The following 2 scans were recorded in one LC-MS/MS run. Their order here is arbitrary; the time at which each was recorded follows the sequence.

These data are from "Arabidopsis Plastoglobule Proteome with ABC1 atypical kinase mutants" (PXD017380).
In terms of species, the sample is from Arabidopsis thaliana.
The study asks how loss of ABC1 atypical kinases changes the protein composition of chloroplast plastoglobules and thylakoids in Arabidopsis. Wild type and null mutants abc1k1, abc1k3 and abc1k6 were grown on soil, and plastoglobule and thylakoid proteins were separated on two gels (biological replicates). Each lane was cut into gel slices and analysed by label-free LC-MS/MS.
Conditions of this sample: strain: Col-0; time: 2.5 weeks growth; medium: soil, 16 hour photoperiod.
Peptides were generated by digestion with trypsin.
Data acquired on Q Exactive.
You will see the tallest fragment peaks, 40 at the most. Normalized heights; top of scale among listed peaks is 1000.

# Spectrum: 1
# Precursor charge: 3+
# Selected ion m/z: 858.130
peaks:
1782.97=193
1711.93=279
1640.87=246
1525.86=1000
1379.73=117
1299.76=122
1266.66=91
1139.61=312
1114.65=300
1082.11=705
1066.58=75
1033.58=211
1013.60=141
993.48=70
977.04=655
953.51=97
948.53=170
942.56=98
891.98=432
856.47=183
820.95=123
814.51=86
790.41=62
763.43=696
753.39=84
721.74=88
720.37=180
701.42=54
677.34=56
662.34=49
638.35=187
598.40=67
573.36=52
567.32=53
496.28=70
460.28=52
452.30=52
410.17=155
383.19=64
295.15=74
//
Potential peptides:
1) FFDPLGLAADPEK[Carbamidomethyl]TAQLQLAEIK | 90%
What each peak is:
460.28,y4
573.36,y5
701.42,y6
814.51,y7
942.56,y8
1013.60,y9
1114.65,y10
1299.76,y11
1525.86,y13
763.43,y13++
1640.87,y14
820.95,y14++
1711.93,y15
856.47,y15++
1782.97,y16
891.98,y16++
948.53,y17++
977.04,y18++
1033.58,y19++
1082.11,y20++
721.74,y20+++
1139.61,y21++
295.15,b2
410.17,b3
677.34,b6
790.41,b7
Elution time: 43.6 minutes

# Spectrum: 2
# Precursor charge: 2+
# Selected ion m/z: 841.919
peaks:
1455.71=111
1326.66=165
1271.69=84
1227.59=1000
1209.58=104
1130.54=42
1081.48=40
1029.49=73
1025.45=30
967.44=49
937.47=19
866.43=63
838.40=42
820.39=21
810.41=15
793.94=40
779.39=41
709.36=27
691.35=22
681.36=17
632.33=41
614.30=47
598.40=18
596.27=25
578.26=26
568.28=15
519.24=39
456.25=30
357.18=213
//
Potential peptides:
1) NLEVPTYSFLEENK | 99%
What each peak is:
519.24,y4
632.33,y5
779.39,y6
866.43,y7
1029.49,y8
1130.54,y9
1227.59,y10
614.30,y10++
1326.66,y11
1455.71,y12
357.18,b3
456.25,b4
1209.58,y10-H2O
596.27,int PTYSF
709.36,int PTYSFL
Elution time: 39.3 minutes